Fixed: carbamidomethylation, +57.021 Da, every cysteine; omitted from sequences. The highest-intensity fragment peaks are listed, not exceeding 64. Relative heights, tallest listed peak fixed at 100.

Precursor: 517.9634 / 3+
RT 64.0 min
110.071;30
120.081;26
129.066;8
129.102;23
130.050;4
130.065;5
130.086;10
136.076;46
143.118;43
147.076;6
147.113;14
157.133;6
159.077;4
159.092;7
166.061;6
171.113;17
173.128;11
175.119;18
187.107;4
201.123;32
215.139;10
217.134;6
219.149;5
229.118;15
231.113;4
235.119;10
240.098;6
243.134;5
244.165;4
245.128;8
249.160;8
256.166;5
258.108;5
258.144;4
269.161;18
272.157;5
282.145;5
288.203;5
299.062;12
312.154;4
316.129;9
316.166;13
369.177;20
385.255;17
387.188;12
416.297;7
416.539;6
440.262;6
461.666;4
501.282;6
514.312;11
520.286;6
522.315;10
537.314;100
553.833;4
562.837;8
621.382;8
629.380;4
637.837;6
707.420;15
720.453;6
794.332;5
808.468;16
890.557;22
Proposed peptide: GLEQPHGLVVHPLR
Confidence: high
Other candidates: none found
Theoretical neutral mass: 1550.8681 Da; Matched intensity: 26%; From protein: Prolow-density lipoprotein receptor-related protein 1 (LRP1, E1BGJ0); Location: 1700-1713; Protein's organism: Bos taurus; Neutral mass: 1550.868 Da; Order not shown by the fragments: G1-L2, E3-Q4, G7-L8
Annotation: {"y1": 175.119, "y2": 288.203, "y3": 385.255, "y4": 522.315, "y5": 621.382, "y6": 720.453, "y8": 890.557, "y9++": 514.312, "y10++": 562.837, "b2": 171.113, "b3-H2O": 282.145, "a2": 143.118, "a3": 272.157, "immonium H": 110.071}

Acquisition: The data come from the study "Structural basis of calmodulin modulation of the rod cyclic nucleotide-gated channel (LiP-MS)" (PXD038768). Taxonomy: Bos taurus. Rod outer segments in LiP buffer, calmodulin titration, 5 min proteinase K or water, boiled, deoxycholate, TCEP/iodoacetamide, trypsin/Lys-C, C18 cleanup; Easy-nLC 1200 C18 120 min gradient, Orbitrap Exploris 480, 41-window DIA; pooled DDA for library. Recorded for this sample: material: rod outer segment membranes. The proteins had been digested by trypsin. Instrument: Orbitrap Exploris 480; fragmentation: HCD.